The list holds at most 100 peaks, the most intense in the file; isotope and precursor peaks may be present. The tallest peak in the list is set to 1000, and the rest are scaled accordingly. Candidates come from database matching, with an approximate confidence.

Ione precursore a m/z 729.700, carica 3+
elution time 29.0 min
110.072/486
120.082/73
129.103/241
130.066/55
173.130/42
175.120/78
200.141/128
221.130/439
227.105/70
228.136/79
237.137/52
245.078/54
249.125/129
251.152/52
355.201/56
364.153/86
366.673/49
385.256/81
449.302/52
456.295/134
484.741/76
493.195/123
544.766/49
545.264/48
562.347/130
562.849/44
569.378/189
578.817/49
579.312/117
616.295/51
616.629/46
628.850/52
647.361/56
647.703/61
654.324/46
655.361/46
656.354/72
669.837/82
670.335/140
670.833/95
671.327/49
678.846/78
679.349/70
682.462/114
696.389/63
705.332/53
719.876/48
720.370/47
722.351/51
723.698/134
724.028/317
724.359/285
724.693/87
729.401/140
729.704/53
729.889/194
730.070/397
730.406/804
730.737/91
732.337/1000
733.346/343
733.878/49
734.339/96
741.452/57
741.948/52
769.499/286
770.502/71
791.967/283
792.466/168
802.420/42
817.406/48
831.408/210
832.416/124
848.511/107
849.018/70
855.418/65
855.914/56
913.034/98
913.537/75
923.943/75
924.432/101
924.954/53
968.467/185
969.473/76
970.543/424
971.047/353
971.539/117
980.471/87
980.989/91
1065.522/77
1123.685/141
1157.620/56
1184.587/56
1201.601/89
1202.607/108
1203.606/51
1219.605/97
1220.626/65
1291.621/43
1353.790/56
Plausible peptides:
1. QVLHDEPWTLHVPEEMAR - high
PTMs: none
Formula: C97H147N27O29S
Bond coverage: 8 of 17
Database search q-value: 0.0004
Source protein: Galactose-1-phosphate uridylyltransferase (SAMN02745219_00899, A0A1M6DGM1)
Residues: 318-335
Measured neutral mass: 2186.078 Da
Peptide ends: one end was not made by the enzyme
Order not shown by the fragments: Q1-V2, D5-E6, P7-L10, P13-A17
Peak assignments: 110.07 H immonium, 175.12 y1, 200.14 a2, 228.14 b2, 366.67 y6++, 484.74 y8++, 544.77 b9-H2O++, 545.26 b9-H2O++ 13C, 616.30 y15+++, 616.63 y15+++ 13C, 669.84 b11-H2O++, 670.34 b11-NH3++, 670.83 b11-NH3++ 13C, 678.85 b11++, 679.35 b11++ 13C, 705.33 b6-NH3, 719.88 b12-NH3++, 722.35 b6, 723.70 precursor-H2O+++, 724.03 precursor-NH3+++, 724.36 precursor-NH3+++ 13C, 724.69 precursor-NH3+++ 13C2, 732.34 y6, 733.35 y6 13C, 831.41 y7, 832.42 y7 13C, 855.42 y14++, 855.91 y14++ 13C, 923.94 y15++, 968.47 y8, 969.47 y8 13C, 980.47 y16++, 1201.60 b10-H2O, 1202.61 b10-NH3, 1203.61 b10-NH3 13C, 1219.61 b10

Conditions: The sample was prepared from Desulfofundulus sp. TPOSR. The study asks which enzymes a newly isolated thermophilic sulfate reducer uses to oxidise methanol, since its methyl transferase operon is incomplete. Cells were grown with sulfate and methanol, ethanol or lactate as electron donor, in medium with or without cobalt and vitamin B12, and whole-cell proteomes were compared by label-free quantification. The sample: strain: TPOSR (DSM 110707); genome: GCF_011393055.1; material: cells; time: mid-exponential phase. The protein sample was treated with trypsin for digestion. MS instrument: Orbitrap Exploris 480 | fragmentation: HCD.